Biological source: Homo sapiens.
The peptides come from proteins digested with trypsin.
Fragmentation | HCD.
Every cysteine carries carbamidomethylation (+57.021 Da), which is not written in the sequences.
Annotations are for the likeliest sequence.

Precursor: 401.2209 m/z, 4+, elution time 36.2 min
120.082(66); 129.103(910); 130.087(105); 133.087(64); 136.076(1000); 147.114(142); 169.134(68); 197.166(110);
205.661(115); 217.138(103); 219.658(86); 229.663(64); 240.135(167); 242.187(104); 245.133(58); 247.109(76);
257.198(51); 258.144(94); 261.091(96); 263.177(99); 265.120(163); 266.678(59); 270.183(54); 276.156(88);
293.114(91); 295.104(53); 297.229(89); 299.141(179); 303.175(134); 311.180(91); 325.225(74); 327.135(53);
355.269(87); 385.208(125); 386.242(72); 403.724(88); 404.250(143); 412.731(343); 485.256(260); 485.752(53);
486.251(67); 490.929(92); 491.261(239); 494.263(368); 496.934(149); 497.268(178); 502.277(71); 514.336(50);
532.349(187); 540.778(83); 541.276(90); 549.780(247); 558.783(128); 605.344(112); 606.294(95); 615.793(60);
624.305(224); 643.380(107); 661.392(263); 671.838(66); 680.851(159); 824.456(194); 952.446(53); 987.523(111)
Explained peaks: 129.10 y1-H2O | 130.09 y1-NH3 | 136.08 Y immonium | 147.11 y1 | 169.13 b3-H2O^2 | 217.14 int IM-CO | 242.19 b2 | 245.13 int IM | 257.20 int KK | 258.14 y2-H2O | 261.09 int ME | 265.12 int EY-CO | 266.68 y4^2 | 276.16 y2 | 293.11 int EY | 299.14 int YY-CO | 327.14 int YY | 355.27 b3 | 386.24 y3-H2O | 403.72 y6-H2O^2 | 404.25 y3 | 412.73 y6^2 | 485.26 y7-H2O^2 | 485.75 y7-NH3^2 | 494.26 y7^2 | 496.93 y11^3 | 497.27 y11^3 isotope | 514.34 y4-H2O | 532.35 y4 | 549.78 y8-H2O^2 | 558.78 y8^2 | 615.79 y9-NH3^2 | 624.31 y9^2 | 643.38 y5-H2O | 661.39 y5 | 671.84 y10-H2O^2 | 680.85 y10^2 | 824.46 y6 | 987.52 y7
Possible peptides:
#1 LKIMEYYEKKEK, probability 99%
Modified residues: none
Formula: C74H120N16O21S
Explained intensity: 74%
Bonds covered: 11 of 11